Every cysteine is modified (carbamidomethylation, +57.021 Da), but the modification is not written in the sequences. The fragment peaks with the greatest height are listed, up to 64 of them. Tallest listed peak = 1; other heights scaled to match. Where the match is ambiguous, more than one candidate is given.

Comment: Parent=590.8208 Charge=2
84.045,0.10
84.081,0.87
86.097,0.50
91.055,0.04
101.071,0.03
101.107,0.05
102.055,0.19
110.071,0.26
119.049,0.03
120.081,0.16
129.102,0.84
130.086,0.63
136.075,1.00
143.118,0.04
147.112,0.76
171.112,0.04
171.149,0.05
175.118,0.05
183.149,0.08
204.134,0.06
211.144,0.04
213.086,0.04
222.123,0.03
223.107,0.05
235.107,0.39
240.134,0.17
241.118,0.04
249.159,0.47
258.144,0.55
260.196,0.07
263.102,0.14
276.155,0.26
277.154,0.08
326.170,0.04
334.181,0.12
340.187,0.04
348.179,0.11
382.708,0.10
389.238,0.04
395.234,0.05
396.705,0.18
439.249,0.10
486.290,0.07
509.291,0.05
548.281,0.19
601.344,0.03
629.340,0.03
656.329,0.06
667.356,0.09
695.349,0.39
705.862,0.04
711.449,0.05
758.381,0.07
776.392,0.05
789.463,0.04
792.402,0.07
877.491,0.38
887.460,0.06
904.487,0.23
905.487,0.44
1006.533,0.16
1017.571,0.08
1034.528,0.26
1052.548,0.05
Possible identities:
  YIDRFPIEK	0.99
Molecular formula: C56H85N13O15; Calculated mass: 1179.6288 Da; Mass error: -1.5 ppm; Bond coverage: 8 of 8; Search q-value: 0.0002; Organism: Methanothermobacter thermautotrophicus; Observed mass: 1179.627 Da; Residues the ladder does not order: none
Marked peaks:
m/z 84.045: imm E-H2O
m/z 84.081: imm K-NH3
m/z 86.097: imm L/I
m/z 101.107: imm K
m/z 102.055: imm E
m/z 120.081: imm F
m/z 129.102: y(1)-H2O
m/z 130.086: y(1)-NH3
m/z 136.075: imm Y
m/z 147.112: y(1)
m/z 183.149: int. PI-CO
m/z 211.144: int. PI
m/z 249.159: a(2)
m/z 258.144: y(2)-H2O
m/z 276.155: y(2)
m/z 277.154: b(2)
m/z 340.187: int. PIE
m/z 348.179: b(5)^2
m/z 389.238: y(3)
m/z 395.234: y(6)^2
m/z 396.705: b(6)^2
m/z 486.290: y(4)
m/z 509.291: y(8)^2
m/z 548.281: b(4)
m/z 667.356: a(5)
m/z 695.349: b(5)
m/z 789.463: y(6)
m/z 792.402: b(6)
m/z 877.491: a(7)
m/z 904.487: y(7)
m/z 905.487: b(7)
m/z 1006.533: a(8)
m/z 1017.571: y(8)
m/z 1034.528: b(8)

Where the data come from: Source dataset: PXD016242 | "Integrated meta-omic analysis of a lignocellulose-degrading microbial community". Recorded for this sample: organism: SEM1b microbial consortium (Ruminiclostridium thermocellum, Coprothermobacter proteolyticus, Methanothermobacter thermautotrophicus and others); material: cells from culture; medium: spruce cellulose medium; time: 18 h. enzyme=trypsin. Acquired on Q Exactive with HCD.